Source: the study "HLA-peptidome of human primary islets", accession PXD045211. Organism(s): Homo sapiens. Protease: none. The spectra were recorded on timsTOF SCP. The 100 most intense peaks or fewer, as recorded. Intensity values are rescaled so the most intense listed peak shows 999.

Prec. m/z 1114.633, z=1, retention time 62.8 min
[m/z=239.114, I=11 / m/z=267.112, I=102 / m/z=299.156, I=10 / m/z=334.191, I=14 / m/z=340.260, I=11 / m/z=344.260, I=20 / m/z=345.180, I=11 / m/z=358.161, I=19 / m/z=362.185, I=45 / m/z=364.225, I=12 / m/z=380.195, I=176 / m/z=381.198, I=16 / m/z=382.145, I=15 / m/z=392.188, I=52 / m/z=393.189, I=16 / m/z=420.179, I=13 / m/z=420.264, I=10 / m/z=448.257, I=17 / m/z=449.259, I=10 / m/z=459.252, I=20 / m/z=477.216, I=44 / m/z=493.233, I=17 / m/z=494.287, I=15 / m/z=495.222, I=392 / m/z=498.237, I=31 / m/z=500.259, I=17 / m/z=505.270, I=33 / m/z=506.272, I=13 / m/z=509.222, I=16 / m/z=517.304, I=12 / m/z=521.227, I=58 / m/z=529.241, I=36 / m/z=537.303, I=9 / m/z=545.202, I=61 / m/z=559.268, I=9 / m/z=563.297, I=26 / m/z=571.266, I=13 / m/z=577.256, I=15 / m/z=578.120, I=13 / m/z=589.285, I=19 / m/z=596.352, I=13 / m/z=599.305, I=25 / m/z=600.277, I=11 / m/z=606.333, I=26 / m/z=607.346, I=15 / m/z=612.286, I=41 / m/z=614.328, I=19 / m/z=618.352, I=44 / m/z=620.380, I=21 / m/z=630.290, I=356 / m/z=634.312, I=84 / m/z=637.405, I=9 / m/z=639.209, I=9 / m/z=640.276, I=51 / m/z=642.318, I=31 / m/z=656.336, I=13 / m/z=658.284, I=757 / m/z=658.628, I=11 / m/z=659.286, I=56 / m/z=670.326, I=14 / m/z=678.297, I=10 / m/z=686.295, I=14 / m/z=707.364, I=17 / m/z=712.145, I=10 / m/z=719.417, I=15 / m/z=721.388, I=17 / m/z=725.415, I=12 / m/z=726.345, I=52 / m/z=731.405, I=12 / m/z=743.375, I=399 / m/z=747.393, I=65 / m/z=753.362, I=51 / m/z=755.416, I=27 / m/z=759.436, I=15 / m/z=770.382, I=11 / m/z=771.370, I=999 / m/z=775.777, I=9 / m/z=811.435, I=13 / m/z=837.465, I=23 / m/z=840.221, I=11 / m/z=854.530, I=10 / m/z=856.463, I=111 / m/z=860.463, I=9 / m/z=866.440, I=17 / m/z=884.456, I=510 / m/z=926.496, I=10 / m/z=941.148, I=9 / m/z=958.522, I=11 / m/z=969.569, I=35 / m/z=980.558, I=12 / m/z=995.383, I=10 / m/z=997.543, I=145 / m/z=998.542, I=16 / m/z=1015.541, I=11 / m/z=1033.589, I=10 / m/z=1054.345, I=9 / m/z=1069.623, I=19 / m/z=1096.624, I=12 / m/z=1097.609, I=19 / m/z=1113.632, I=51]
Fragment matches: 239.114 [a2], 267.112 [b2], 340.260 [int. ILL], 344.260 [y3], 358.161 [int. EID], 380.195 [b3], 381.198 [b3 M+1], 392.188 [int. IDY], 393.189 [int. IDY M+1], 477.216 [b4-18], 495.222 [b4], 505.270 [int. IDYI], 506.272 [int. IDYI M+1], 521.227 [int. EIDY], 630.290 [a5], 640.276 [b5-18], 658.284 [b5], 659.286 [b5 M+1], 743.375 [a6], 753.362 [b6-18], 771.370 [b6], 856.463 [a7], 866.440 [b7-18], 884.456 [b7], 997.543 [b8], 998.542 [b8 M+1], 1096.624 [precursor-18], 1097.609 [precursor-17]
Peptide: HEIDYILLV [99%]
Modified residues: none; Elemental formula: C53H83N11O15; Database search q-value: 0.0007; Protein match: Isopentenyl-diphosphate Delta-isomerase 1 (IDI1, Q13907); Position in protein: 147-155; Protein's organism: Homo sapiens